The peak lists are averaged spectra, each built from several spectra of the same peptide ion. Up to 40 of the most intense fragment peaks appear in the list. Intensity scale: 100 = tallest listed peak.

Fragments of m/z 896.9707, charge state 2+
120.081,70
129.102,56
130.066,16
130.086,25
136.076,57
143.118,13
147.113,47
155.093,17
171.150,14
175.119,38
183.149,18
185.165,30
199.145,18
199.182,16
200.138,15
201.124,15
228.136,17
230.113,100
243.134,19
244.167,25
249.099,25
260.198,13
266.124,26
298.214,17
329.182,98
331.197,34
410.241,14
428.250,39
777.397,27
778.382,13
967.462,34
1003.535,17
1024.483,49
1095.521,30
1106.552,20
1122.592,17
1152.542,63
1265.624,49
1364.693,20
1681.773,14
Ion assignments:
  230.113 b2
  329.182 b3
  120.081 imm F
  136.076 imm Y
  428.250 b4
  175.119 y1
  298.214 int VVV
  410.241 b4-H2O
Potential peptides:
#1 TQVVVLGAGPAGY(no)SAAFR, 60%

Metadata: The origin of the sample is Escherichia coli. Fragmentation was carried out by HCD.